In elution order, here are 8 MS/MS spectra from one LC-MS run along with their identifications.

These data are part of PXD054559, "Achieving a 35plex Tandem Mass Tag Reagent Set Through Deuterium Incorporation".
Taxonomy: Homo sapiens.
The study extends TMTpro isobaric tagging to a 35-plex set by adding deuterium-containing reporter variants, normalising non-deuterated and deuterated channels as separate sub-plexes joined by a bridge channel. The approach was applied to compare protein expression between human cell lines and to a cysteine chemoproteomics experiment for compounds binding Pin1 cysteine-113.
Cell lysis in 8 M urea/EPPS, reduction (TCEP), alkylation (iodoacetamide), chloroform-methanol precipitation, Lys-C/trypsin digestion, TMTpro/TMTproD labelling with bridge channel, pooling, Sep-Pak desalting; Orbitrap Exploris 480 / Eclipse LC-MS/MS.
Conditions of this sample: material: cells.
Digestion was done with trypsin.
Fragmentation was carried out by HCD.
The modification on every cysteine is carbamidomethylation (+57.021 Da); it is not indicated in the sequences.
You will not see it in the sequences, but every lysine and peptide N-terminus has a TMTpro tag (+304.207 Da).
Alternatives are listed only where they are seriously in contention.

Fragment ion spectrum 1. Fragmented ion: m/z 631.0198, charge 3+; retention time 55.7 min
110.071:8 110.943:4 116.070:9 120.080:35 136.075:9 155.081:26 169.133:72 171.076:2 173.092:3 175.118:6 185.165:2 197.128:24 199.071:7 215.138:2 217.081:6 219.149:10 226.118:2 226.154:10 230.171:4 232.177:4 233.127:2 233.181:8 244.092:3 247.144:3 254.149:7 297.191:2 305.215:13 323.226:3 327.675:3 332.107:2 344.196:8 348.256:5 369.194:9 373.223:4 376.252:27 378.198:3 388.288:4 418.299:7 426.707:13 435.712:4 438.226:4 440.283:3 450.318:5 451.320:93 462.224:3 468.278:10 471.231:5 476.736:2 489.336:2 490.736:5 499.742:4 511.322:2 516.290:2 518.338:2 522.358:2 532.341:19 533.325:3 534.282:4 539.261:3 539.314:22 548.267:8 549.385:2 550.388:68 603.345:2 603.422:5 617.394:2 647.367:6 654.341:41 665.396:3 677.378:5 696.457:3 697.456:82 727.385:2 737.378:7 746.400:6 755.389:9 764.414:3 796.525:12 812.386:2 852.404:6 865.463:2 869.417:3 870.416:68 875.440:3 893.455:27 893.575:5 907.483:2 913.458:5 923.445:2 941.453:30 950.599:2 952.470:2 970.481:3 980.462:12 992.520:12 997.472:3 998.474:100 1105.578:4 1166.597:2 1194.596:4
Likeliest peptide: AYDTDAGPVFVK [high, 99%]
Modified residues: only the fixed ones; Elemental formula: C75[13C]14H137N15[15N]4O25; Organism: Homo sapiens; Measured neutral mass: 1890.038 Da
Marked peaks: F immonium (120.080), Y immonium (136.075), internal GP (155.081), internal PV-CO (169.133), internal PV (197.128), internal DT-H2O (199.071), internal DT (217.081), internal VF-CO (219.149), internal AGP (226.118), internal DAG (244.092), internal VF (247.144), internal GPV (254.149), tag ion (305.215), internal DTD (332.107), internal PVF (344.196), a1 (348.256), b1 (376.252), y1 (451.320), y7^2 (511.322), b2 (539.314), y2 (550.388), b3 (654.341), y3 (697.456), b4-H2O (737.378), b4 (755.389), y4 (796.525), b5-H2O (852.404), b5 (870.416), y5 (893.575), a6 (913.458), b6-H2O (923.445), b6 (941.453), y6 (950.599), a7 (970.481), b7-H2O (980.462), b7 (998.474), a9 (1166.597), b9 (1194.596)

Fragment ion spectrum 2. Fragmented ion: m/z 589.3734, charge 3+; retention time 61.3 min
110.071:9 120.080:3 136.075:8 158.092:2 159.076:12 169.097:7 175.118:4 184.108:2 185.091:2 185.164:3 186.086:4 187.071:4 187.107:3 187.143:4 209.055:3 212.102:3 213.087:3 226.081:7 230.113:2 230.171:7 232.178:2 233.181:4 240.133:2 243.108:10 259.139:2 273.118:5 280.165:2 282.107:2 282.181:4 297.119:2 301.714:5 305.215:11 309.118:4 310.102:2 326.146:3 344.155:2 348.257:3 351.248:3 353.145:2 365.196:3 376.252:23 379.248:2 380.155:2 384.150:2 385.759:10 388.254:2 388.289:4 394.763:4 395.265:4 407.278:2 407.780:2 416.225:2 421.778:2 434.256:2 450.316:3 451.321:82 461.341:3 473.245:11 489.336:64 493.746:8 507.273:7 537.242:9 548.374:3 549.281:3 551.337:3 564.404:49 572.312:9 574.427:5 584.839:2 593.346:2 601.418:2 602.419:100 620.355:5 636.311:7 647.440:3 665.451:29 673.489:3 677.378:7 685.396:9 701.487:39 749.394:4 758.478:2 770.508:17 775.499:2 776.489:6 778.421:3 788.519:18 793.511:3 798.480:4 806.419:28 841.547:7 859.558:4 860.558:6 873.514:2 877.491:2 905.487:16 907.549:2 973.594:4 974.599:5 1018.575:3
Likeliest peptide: ALLVSANQTLK [high, 99%]
Modified residues: only the fixed ones; Elemental formula: C67[13C]14H142N16[15N]4O22; Organism: Homo sapiens; Measured neutral mass: 1765.098 Da
Marked peaks: internal AN-CO (158.092), internal SA (159.076), internal VS-H2O (169.097), internal AN (186.086), internal VS (187.107), internal QT-H2O (212.102), internal QT (230.113), internal NQ (243.108), internal SAN (273.118), tag ion (305.215), internal NQT-H2O (326.146), internal NQT (344.155), a1 (348.257), b1 (376.252), y4-H2O^2 (388.254), y1 (451.321), a2 (461.341), b2 (489.336), y2 (564.404), a3 (574.427), b3 (602.419), y3-H2O (647.440), y3 (665.451), a4 (673.489), b4 (701.487), b5-H2O (770.508), y4-H2O (775.499), y4-NH3 (776.489), b5 (788.519), y4 (793.511), b6-H2O (841.547), b6 (859.558), y5 (907.549), b7 (973.594)

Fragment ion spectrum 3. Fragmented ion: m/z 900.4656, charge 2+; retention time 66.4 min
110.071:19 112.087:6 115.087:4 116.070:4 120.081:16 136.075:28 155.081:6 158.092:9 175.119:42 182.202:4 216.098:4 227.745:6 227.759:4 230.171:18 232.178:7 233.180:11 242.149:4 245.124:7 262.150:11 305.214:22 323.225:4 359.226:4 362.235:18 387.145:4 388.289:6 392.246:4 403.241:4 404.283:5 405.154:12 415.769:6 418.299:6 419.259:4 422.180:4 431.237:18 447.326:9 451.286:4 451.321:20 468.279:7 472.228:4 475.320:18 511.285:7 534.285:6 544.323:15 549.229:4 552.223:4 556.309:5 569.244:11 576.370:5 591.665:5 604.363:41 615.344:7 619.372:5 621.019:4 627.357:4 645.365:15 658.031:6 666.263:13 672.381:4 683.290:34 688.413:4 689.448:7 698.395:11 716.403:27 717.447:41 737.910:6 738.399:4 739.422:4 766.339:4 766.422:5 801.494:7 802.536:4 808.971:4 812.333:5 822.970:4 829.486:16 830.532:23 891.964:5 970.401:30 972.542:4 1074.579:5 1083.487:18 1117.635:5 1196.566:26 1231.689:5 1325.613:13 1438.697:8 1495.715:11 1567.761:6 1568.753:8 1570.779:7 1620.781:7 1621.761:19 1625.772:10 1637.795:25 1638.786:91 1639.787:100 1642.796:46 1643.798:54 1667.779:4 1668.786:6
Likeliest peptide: GLELIASENFCSR [high, 99%]
Modified residues: only the fixed ones; Elemental formula: C71[13C]7H127N19[15N]2O25S; Organism: Homo sapiens; Measured neutral mass: 1798.917 Da
Marked peaks: R-NH3 immonium (112.087), F immonium (120.081), y1-NH3 (158.092), y1 (175.119), y2-NH3 (245.124), y2 (262.150), tag ion (305.214), b1 (362.235), y3-NH3 (405.154), y3 (422.180), a2 (447.326), b2 (475.320), y4-NH3 (552.223), y4 (569.244), a3 (576.370), b3 (604.363), y5-NH3 (666.263), y5 (683.290), a4 (689.448), b4 (717.447), a5 (802.536), y6 (812.333), b5 (830.532), precursor-NH3^2 (891.964), y8 (970.401), y9 (1083.487), b8 (1117.635), y10 (1196.566), b9 (1231.689), y11 (1325.613), y12 (1438.697)

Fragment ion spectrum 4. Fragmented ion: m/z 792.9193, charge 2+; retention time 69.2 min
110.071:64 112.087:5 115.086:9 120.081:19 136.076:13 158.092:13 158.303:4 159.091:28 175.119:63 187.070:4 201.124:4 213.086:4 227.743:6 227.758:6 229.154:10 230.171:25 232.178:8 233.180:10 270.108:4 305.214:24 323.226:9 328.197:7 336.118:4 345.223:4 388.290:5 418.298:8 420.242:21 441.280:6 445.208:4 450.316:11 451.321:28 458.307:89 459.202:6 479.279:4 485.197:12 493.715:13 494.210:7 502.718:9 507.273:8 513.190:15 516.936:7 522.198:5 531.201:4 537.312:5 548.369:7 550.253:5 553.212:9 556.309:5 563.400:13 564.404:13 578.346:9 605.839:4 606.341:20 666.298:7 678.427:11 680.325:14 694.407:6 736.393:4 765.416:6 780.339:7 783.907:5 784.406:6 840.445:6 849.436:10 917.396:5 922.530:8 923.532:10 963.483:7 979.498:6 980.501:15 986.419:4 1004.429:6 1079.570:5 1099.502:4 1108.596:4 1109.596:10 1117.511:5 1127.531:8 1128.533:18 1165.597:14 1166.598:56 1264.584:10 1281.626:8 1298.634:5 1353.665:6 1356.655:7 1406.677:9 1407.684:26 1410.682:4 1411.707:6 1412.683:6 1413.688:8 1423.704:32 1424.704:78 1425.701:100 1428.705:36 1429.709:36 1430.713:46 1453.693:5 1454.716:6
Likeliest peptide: DSVWGYDLGLR [high, 99%]
Modified residues: only the fixed ones; Elemental formula: C66[13C]7H110N16[15N]2O21; Organism: Homo sapiens; Measured neutral mass: 1583.824 Da
Marked peaks: R-NH3 immonium (112.087), Y immonium (136.076), y1-NH3 (158.092), W immonium (159.091), y1 (175.119), tag ion (305.214), y3-NH3 (328.197), internal GYD (336.118), y3 (345.223), b1 (420.242), y4-NH3 (441.280), y4 (458.307), a2 (479.279), b2 (507.273), internal WGYD (522.198), y5-NH3 (556.309), a3 (578.346), b3 (606.341), y6 (736.393), precursor-H2O^2 (783.907), precursor-NH3^2 (784.406), b5 (849.436), y8 (979.498), b7 (1127.531), y10 (1165.597)

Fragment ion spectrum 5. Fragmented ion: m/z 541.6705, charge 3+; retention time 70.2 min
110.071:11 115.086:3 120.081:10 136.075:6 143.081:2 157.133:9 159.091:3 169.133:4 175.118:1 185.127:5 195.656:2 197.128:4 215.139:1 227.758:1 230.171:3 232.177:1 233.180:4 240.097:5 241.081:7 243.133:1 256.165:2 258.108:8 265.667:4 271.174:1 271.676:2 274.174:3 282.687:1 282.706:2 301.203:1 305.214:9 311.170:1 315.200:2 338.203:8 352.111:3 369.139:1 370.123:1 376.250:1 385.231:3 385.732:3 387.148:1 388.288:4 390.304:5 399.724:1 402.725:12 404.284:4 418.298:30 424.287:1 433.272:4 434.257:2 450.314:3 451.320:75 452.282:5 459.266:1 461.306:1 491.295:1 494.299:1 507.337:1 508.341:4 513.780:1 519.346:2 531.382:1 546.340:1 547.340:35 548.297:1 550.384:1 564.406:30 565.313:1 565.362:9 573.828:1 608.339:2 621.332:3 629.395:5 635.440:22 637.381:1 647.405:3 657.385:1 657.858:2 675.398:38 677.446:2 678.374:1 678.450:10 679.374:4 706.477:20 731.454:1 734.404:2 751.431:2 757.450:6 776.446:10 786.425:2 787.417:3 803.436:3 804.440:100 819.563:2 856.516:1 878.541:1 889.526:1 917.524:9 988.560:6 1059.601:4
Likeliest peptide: IEQELAAIK [high, 99%]
Modified residues: only the fixed ones; Elemental formula: C61[13C]14H129N13[15N]4O21; Organism: Homo sapiens; Measured neutral mass: 1621.990 Da
Marked peaks: internal AA-CO (115.086), internal AA (143.081), internal LA-CO (157.133), internal LA (185.127), internal EL-CO (215.139), internal EQ-H2O (240.097), internal EL (243.133), internal LAA (256.165), internal EQ (258.108), y2^2 (282.706), tag ion (305.214), internal EQE-H2O (369.139), internal EQE (387.148), a1 (390.304), b1 (418.298), y1 (451.320), a2 (519.346), b2 (547.340), y2 (564.406), y3 (635.440), a3 (647.405), b3-H2O (657.385), b3 (675.398), y4 (706.477), a4 (776.446), b4-H2O (786.425), b4-NH3 (787.417), b4 (804.440), y5 (819.563), a5 (889.526), b5 (917.524), b6 (988.560), b7 (1059.601)

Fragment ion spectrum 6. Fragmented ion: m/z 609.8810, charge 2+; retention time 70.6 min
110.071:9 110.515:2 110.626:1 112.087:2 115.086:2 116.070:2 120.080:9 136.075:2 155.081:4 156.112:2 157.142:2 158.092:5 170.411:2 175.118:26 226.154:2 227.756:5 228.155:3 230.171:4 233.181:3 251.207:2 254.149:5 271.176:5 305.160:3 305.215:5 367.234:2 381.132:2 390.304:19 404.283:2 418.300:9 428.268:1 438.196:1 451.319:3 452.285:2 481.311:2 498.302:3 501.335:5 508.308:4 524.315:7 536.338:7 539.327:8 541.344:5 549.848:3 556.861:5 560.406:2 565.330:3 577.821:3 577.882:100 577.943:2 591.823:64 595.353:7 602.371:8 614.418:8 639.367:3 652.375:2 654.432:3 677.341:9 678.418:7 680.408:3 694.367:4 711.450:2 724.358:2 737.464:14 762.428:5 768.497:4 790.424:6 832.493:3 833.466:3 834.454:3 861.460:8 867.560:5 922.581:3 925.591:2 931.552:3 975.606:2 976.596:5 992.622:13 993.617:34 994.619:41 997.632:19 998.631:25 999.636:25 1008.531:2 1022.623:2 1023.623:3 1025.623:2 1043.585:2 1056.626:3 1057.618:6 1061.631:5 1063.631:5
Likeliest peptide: IM[+15.9949]LPGVLR [fairly high, 90%]
Modified residues: oxidation on M2; Elemental formula: C49[13C]7H100N12[15N]2O13S; Organism: Homo sapiens; Measured neutral mass: 1217.747 Da
Marked peaks: R-NH3 immonium (112.087), y1-NH3 (158.092), y1 (175.118), y5^2 (271.176), tag ion (305.215), a1 (390.304), b1 (418.300), b2-CH4SO (501.335), y5-NH3 (524.315), y5 (541.344), b2 (565.330), precursor-CH4SO^2 (577.882), b3-CH4SO (614.418), y6 (654.432), b3 (678.418), y7-CH4SO (737.464), b5-CH4SO (768.497), b5 (832.493), b6-CH4SO (867.560), b6 (931.552)

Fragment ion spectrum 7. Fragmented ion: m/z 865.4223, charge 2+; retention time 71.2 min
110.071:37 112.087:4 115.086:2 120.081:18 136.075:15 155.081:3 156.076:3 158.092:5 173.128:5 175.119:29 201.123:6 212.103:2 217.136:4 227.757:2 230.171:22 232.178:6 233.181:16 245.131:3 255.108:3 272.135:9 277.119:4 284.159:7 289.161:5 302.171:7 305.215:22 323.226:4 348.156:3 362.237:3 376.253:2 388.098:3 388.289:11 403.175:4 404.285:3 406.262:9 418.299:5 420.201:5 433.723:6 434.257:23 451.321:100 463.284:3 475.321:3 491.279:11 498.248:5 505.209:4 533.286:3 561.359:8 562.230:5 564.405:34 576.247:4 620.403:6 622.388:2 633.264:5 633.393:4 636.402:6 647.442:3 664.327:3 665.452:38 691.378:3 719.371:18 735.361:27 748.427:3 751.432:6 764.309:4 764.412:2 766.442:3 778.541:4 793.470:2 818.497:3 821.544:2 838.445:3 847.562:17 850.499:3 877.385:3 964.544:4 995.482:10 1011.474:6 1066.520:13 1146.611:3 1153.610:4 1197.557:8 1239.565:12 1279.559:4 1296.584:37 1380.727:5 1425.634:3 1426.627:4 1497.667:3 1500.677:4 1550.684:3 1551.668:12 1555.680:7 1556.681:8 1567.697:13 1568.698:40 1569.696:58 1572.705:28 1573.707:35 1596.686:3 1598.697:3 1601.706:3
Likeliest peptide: EGPMFEAMIMNR [high, 99%]
Modified residues: only the fixed ones; Elemental formula: C68[13C]7H121N17[15N]2O21S3; Organism: Homo sapiens; Measured neutral mass: 1728.830 Da
Marked peaks: R-NH3 immonium (112.087), F immonium (120.081), y1-NH3 (158.092), y1 (175.119), y2-NH3 (272.135), y2 (289.161), tag ion (305.215), internal FEA (348.156), y3-NH3 (403.175), a1 (406.262), y3 (420.201), b1 (434.257), a2 (463.284), b2 (491.279), internal PMFE (505.209), y4 (533.286), internal PMFEA (576.247), y5 (664.327), a4 (691.378), b4 (719.371), y6 (735.361), b6 (995.482), y8 (1011.474), b7 (1066.520), b8 (1197.557), y10 (1239.565), y11-NH3 (1279.559), y11 (1296.584)

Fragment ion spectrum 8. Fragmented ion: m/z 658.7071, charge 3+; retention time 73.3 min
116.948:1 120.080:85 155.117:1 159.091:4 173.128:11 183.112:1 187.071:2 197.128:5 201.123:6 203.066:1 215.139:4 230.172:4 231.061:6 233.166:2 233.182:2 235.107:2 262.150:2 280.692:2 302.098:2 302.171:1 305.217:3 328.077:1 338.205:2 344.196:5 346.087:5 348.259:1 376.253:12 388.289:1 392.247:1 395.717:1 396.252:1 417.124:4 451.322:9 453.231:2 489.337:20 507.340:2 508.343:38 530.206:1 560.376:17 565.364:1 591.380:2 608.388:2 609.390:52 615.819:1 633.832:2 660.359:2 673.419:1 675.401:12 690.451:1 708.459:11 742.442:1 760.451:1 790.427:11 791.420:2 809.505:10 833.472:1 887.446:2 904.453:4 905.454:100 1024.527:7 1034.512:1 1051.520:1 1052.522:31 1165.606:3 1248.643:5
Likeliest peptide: ALADDDFLTVTGK [high, 99%]
Modified residues: only the fixed ones; Elemental formula: C76[13C]14H146N16[15N]4O28; Organism: Homo sapiens; Measured neutral mass: 1973.099 Da
Marked peaks: F immonium (120.080), internal TV-CO (173.128), internal TV-H2O (183.112), internal AD (187.071), internal LT-H2O (197.128), internal TV (201.123), internal DD-CO (203.066), internal LT (215.139), internal DD (231.061), internal ADD (302.098), internal TVT (302.171), tag ion (305.217), internal DDD (346.087), a1 (348.259), b1 (376.253), y5-H2O^2 (396.252), internal ADDD (417.124), y1 (451.322), b2 (489.337), y2 (508.343), b3 (560.376), y3-H2O (591.380), y3 (609.390), b4 (675.401), y4-H2O (690.451), y4 (708.459), b5 (790.427), y12-NH3^2 (791.420), y5 (809.505), b6-H2O (887.446), b6 (905.454), a7 (1024.527), b7-H2O (1034.512), b7 (1052.522), b8 (1165.606), b9-H2O (1248.643)